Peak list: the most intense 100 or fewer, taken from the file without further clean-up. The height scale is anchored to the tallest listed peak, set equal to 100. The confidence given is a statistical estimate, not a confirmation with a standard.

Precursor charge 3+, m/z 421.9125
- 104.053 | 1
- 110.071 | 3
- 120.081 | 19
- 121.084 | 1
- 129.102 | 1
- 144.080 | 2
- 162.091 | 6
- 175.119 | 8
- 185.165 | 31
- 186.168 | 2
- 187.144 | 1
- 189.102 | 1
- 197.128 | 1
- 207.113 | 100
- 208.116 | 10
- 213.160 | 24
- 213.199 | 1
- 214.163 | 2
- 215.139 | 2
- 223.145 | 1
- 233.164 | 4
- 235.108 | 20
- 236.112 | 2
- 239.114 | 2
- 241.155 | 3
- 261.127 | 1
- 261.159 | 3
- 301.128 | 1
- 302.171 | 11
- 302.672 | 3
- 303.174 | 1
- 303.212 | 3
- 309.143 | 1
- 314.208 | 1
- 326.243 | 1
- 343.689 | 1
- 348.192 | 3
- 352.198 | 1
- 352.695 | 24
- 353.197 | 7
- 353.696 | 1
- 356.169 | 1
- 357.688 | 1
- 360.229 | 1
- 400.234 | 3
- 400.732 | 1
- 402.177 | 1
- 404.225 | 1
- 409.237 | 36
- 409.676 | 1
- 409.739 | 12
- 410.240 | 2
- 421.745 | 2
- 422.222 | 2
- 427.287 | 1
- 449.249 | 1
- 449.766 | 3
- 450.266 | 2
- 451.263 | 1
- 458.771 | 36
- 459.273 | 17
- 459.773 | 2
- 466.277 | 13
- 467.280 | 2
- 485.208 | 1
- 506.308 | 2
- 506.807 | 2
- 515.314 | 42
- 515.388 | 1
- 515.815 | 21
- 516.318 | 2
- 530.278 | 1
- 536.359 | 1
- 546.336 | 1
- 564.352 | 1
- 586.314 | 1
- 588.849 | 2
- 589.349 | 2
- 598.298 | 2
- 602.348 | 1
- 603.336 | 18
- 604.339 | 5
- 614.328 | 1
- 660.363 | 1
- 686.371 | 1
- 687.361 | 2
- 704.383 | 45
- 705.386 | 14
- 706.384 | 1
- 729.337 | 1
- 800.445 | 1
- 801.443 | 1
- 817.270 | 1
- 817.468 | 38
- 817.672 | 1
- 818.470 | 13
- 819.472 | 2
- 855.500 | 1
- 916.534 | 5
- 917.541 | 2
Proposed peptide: SFLVITHYKR (confident, 99%)
Elemental formula: C60H94N16O14
Calculated monoisotopic mass: 1262.7135 Da
Mass error: +1.7 ppm
Bond coverage: 9 of 9
Taxon: Akkermansia muciniphila
Observed mass: 1262.716 Da
Order not shown by the fragments: none
Peak labels:
ion	m/z
H immonium	110.071
F immonium	120.081
F immonium M+1	121.084
y1	175.119
int LV-CO	185.165
int LV-CO M+1	186.168
int IT-CO	187.144
int IT-H2O	197.128
a2	207.113
a2 M+1	208.116
int LV	213.160
int LV M+1	214.163
int IT	215.139
int FL-CO	233.164
b2	235.108
b2 M+1	236.112
int TH	239.114
int FL	261.159
int HY	301.128
y4++	302.171
y4++ M+1	302.672
y4++ M+2	303.174
y2	303.212
int VIT	314.208
int LVI	326.243
y5-H2O++	343.689
b3	348.192
int ITH	352.198
y5++	352.695
y5++ M+1	353.197
y5++ M+2	353.696
int FLV	360.229
y6-H2O++	400.234
y6-H2O++ M+1	400.732
int THY	402.177
y6++	409.237
y6++ M+1	409.739
y6++ M+2	410.240
y3-NH3	449.249
y7-H2O++	449.766
y7-H2O++ M+1	450.266
int VITH	451.263
y7++	458.771
y7++ M+1	459.273
y7++ M+2	459.773
y3	466.277
y3 M+1	467.280
y8-H2O++	506.308
y8-H2O++ M+1	506.807
y8++	515.314
y8++ M+1	515.815
y8++ M+2	516.318
y4-NH3	586.314
y9++	588.849
y9++ M+1	589.349
y4	603.336
y4 M+1	604.339
y5-H2O	686.371
y5-NH3	687.361
y5	704.383
y5 M+1	705.386
y5 M+2	706.384
y6-NH3	800.445
y6-NH3 M+1	801.443
y6	817.468
y6 M+1	818.470
y6 M+2	819.472
y7	916.534
y7 M+1	917.541

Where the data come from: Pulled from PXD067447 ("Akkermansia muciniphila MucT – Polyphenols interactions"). The sample was sourced from Akkermansia muciniphila ATCC BAA-835. Sample details: strain: MucT (ATCC BAA-835); material: cells; medium: basal medium; treatment: vehicle control; time: 12 h. The digestion used trypsin. Instrument: Orbitrap Exploris 480, HCD.